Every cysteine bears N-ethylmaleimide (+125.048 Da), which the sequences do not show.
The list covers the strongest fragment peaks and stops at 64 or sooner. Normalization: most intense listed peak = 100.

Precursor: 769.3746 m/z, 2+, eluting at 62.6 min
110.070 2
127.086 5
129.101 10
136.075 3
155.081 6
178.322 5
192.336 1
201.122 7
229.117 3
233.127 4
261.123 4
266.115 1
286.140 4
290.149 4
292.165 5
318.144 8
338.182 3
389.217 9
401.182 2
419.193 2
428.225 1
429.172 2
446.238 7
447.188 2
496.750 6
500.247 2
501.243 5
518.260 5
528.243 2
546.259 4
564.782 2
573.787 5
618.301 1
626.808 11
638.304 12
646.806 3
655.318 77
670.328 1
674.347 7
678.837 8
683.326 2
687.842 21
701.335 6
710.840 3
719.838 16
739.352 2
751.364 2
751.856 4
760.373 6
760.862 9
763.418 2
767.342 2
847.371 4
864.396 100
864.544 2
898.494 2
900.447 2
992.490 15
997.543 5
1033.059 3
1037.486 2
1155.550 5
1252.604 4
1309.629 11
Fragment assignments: 338.182 is y2 +RY, 501.243 is y3 +Y, 638.304 is y4 +H, 767.342 is y5 +E, 864.396 is y6 +P, 992.490 is y7 +K, 496.750 is y7(2+), 1155.550 is y8 +Y, 1252.604 is y9 +P, 626.808 is y9(2+), 1309.629 is y10 +G, 655.318 is y10(2+), 719.838 is y11(2+) +E, 229.117 is b2 +VE, 286.140 is b3 +G, 546.259 is b5 +PY, 674.347 is b6 +K, 900.447 is b8 +PE, 678.837 is b11(2+) +HYR, 847.371 is y6-NH3, 618.301 is y9-NH3(2+), 646.806 is y10-NH3(2+), 710.840 is y11-H2O(2+), 528.243 is b5-H2O, 670.328 is b11-NH3(2+), 201.122 is a2, 518.260 is a5, 760.373 is parent-H2O(2+), 760.862 is parent-NH3(2+), 127.086 is int(GP-CO), 155.081 is int(GP), 233.127 is int(PY-CO), 261.123 is int(PY), 292.165 is int(YK), 318.144 is int(GPY), 389.217 is int(PYK), 446.238 is int(GPYK), 447.188 is int(EGPY), 683.326 is int(PEHYR), 110.070 is imm H, 136.075 is imm Y
First choice: VEGPYKPEHYRY
Certainty: almost certain, 99%
Also possible: nothing close
Elemental formula: C72H100N18O20; Calculated monoisotopic mass: 1536.7361 Da; Error: -1.0 ppm; Bonds covered: 11 of 11; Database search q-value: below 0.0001; Measured neutral mass: 1536.735 Da

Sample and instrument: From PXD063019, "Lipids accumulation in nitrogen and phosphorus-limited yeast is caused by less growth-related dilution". Species listed for the study: Yarrowia lipolytica and Rhodotorula toruloides. Sample details: strain: IFO0880; material: cells; method: label-free data-dependent acquisition, Orbitrap Fusion Lumos. Digestion of the proteins employed trypsin. Fragmentation | HCD.